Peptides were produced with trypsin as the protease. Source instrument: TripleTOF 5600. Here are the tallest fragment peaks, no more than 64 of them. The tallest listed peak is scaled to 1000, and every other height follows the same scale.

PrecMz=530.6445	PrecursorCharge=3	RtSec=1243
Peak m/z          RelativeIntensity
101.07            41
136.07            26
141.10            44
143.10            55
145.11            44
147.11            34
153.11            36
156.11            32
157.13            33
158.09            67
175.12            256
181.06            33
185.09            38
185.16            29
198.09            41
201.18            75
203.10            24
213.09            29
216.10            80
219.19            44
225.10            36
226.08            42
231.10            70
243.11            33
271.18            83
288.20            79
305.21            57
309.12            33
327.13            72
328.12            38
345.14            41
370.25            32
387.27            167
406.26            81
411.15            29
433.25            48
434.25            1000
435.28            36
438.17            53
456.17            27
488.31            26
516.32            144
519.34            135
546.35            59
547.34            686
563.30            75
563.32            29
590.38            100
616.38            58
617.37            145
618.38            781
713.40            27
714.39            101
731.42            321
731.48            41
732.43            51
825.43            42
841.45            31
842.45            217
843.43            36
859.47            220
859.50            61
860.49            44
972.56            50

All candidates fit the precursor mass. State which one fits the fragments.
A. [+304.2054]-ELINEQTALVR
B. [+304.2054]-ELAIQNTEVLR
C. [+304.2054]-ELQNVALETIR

Candidate B. Compare the matched b and y ions: 4 for A, 12 for B and 4 for C.

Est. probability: 0.99
Identified fragments:
- y1-NH3, 158.09
- y1, 175.12
- int(NT-H2O), 198.09
- int(TE-CO), 203.10
- int(TE-H2O), 213.09
- int(NT), 216.10
- int(TE), 231.10
- int(QN), 243.11
- y2-NH3, 271.18
- y2, 288.20
- cleaved tag, 305.21
- int(NTE-H2O), 327.13
- int(NTE), 345.14
- y3-NH3, 370.25
- y3, 387.27
- a1, 406.26
- b1, 434.25
- y4, 516.32
- a2, 519.34
- b2, 547.34
- a3, 590.38
- y5, 617.37
- b3, 618.38
- y6-H2O, 713.40
- y6-NH3, 714.39
- y6, 731.42
- y7-H2O, 841.45
- y7-NH3, 842.45
- y7, 859.47
- b5, 859.50
- y8, 972.56